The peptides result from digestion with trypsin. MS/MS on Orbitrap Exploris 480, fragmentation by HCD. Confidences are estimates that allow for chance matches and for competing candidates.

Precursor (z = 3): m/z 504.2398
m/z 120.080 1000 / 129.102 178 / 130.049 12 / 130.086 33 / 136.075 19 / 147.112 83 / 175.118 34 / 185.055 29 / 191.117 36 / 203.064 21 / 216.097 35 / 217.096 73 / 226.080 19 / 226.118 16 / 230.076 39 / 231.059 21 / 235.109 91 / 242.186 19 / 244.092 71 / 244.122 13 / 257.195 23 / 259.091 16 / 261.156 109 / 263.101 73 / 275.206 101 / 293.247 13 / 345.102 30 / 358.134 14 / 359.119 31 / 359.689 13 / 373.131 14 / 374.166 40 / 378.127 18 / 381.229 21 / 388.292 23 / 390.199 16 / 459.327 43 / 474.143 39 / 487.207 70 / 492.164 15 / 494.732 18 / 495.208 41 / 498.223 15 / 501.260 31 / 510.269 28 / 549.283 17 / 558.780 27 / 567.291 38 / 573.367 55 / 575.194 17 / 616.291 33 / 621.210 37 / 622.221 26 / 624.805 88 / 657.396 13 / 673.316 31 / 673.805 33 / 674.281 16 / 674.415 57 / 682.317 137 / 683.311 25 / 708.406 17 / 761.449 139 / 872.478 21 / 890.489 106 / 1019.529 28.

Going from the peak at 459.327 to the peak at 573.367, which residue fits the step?
Here the gap is 114.040, a match for asparagine (N) with its residue mass of 114.043.

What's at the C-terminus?
Lysine, i.e. K.

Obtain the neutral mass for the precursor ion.
1509.698 Da, obtained as 3 × (m/z − 1.00728).

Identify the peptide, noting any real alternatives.
* FDDNEESTNAIKK - confident

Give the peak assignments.
120.080 -> imm(F) | 129.102 -> y1-H2O | 761.449 -> y7 | 682.317 -> y12++ | 890.489 -> y8 | 275.206 -> y2 | 235.109 -> a2 | 624.805 -> y11++ | 147.112 -> y1 | 263.101 -> b2 | 244.092 -> int NE | 674.415 -> y6 | 573.367 -> y5 | 459.327 -> y4 | 374.166 -> int STNA | 474.143 -> int DDNE | 230.076 -> int DN | 567.291 -> y10++ | 621.210 -> b5 | 216.097 -> int TN | 616.291 -> y11-NH3++ | 130.086 -> y1-NH3 | 359.119 -> int DNE | 501.260 -> y9-H2O++ | 673.316 -> y12-H2O++ | 345.102 -> int DDN | 1019.529 -> y9 | 510.269 -> y9++ | 558.780 -> y10-NH3++ | 388.292 -> y3 | 257.195 -> y2-H2O | 872.478 -> y8-H2O | 381.229 -> y7++ | 231.059 -> int DD | 203.064 -> int DD-CO | 226.080 -> int NE-H2O | 242.186 -> int IK | 378.127 -> b3 | 674.281 -> b12-NH3++ | 259.091 -> int EE | 492.164 -> b4 | 373.131 -> int NEE | 657.396 -> y6-NH3

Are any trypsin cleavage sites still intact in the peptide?
1 found, after K12.

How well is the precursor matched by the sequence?
From the calculated m/z, 504.2388, an error of +1.9 ppm follows.

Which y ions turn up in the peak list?
y1, y2, y3, y4, y5, y6, y7, y8, y9, y10, y11 and y12.

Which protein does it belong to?
Nop domain-containing protein (nol-58, O45012), residues 440 to 452.